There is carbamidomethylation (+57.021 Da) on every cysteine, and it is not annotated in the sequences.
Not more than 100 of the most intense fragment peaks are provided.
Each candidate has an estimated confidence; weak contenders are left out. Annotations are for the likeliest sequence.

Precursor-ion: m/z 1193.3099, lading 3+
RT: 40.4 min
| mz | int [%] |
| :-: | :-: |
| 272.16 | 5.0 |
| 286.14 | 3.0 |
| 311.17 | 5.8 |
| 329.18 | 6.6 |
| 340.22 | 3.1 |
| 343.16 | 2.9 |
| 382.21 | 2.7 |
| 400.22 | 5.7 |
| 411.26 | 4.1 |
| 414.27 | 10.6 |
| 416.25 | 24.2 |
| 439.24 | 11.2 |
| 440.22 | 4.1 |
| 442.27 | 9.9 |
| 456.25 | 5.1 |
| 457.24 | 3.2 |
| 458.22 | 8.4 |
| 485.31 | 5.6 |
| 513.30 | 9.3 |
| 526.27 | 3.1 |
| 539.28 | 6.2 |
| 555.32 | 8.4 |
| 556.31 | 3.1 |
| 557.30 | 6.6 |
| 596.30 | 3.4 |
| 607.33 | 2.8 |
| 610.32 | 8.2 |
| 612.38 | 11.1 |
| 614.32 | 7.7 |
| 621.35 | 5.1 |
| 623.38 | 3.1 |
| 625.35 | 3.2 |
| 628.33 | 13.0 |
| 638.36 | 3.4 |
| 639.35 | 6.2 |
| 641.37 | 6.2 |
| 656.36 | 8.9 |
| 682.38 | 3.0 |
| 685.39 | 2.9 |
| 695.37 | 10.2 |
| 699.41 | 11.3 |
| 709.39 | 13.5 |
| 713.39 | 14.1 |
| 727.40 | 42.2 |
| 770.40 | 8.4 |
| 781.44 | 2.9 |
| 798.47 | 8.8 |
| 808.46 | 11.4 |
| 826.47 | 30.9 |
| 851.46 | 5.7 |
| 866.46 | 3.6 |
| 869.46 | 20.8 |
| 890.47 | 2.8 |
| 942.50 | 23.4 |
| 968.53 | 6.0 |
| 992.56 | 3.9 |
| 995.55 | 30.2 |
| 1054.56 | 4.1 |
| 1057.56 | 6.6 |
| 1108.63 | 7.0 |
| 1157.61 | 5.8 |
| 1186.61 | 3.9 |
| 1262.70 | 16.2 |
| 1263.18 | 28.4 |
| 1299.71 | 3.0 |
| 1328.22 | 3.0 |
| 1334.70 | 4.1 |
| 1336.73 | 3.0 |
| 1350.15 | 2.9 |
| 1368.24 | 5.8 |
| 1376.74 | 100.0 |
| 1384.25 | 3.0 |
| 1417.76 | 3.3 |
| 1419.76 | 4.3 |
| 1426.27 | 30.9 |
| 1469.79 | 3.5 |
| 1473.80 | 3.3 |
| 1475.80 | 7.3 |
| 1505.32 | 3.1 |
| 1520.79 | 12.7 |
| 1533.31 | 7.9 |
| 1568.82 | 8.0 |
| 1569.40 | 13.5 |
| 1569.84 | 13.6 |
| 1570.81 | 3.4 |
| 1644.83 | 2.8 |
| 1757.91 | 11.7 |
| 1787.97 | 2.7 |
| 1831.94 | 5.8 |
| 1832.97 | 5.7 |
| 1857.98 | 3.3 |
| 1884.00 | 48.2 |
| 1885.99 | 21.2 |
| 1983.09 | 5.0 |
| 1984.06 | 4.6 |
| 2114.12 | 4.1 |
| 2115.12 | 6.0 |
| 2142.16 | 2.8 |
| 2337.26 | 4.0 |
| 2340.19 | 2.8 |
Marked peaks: y4 416.25, y6 +PV 612.38, y10 995.55, y11 +I 1108.63, y13 +EV 1336.73, y14 +H 1473.80, y19 1884.00, y19++ 942.50, y20 +V 1983.09, y21 +M 2114.12, y21++ 1057.56, y23++ +SI 1157.61, y25++ +PI 1262.70, y26++ +M 1328.22, y27++ +P 1376.74, y28++ +V 1426.27, y29++ +V 1475.80, y30++ +D 1533.31, y31++ +A 1568.82, b3 +GIT 272.16, b4 +G 329.18, b5 +L 442.27, b6 +A 513.30, b7 +D 628.33, b8 +V 727.40, b9 +V 826.47, b11 +PM 1054.56, y27-NH3++ 1368.24, y28-NH3++ 1417.76, b4-H2O 311.17, b7-H2O 610.32, b8-H2O 709.39, b9-H2O 808.46, a5 414.27, a6 485.31, a8 699.41, a9 798.47, int. ADV 286.14, int. PISI 411.26, int. PMPI 439.24, int. PMPIS 526.27, int. PMPISI 639.35, int. PISIMV 641.37, y21 isotope 2115.12
Best candidate: GITGLADVVPMPISIMVPGGAQHEVIPANTPVPATK, 99%
Modified residues: none; Formula: C160H265N41O47S2; Calculated monoisotopic mass: 3576.9048 Da; Mass error: +0.9 ppm; Explained intensity: 63%; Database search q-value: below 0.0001; From protein: DnaK family protein (MXAN_5159, Q1D211); Organism: Myxococcus xanthus; Residues whose order the peaks leave open: G1-T3, P12-I13, S14-I15, P18-Q22, E24-V25, P27-T30, P31-V32, P33-K36

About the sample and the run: Organism: Myxococcus xanthus DK 1622. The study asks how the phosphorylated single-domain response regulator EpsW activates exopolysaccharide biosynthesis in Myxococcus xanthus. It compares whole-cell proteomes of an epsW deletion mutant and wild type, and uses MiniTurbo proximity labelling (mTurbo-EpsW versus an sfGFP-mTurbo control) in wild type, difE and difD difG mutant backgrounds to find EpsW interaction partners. Sample details: strain: DK1622 background; material: cells. Peptides were produced with trypsin as the protease. Fragmentation was carried out by HCD, with Orbitrap Exploris 480 as the instrument.